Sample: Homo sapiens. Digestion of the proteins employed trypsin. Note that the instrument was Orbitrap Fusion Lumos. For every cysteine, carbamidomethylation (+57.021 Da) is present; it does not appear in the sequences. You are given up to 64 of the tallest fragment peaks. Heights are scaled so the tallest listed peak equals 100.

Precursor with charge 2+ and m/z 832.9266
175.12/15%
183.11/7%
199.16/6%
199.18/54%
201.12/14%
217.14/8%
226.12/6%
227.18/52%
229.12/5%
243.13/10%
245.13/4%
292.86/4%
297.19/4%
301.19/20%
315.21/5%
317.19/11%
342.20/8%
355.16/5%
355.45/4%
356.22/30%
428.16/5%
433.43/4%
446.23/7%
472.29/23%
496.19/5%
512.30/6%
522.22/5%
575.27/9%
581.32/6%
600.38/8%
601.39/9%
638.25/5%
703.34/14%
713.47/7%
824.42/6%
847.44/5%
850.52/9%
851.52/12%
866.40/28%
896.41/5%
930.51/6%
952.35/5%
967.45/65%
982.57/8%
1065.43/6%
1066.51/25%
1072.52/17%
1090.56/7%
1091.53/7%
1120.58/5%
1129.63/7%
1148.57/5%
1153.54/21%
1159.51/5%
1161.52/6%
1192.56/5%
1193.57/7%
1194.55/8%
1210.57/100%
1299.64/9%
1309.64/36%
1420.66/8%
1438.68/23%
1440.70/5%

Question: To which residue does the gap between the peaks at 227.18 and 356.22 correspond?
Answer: The spacing comes out at 129.04. That corresponds to glutamate (E), residue mass 129.04.

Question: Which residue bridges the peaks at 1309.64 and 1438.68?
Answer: The gap comes to 129.04. The residue that fits is glutamate (E), residue mass 129.04.

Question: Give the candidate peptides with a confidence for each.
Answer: LLEVGSVTYQEEAAR
Estimated probability: 0.99

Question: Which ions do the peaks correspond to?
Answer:
1210.57,y11
967.45,y8
199.18,a2
227.18,b2
1309.64,y12
356.22,b3
866.40,y7
1066.51,y9
1438.68,y13
1153.54,y10
175.12,y1
201.12,internal-VT
703.34,y6
317.19,y3
243.13,internal-LE
575.27,y5
1420.66,y13-H2O
342.20,internal-LEV
183.11,internal-VT-H2O
446.23,y4
1193.57,y11-H2O 13C
581.32,b6-H2O
512.30,b5
824.42,parent-NH3++
229.12,internal-EV
1192.56,y11-H2O
522.22,internal-TYQE

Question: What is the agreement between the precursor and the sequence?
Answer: The computed m/z is 832.9281; the error is therefore -1.8 ppm.

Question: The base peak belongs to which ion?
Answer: m/z 1210.57 = y11; the last 11 residues (GSVTYQEEAAR), charge 1+.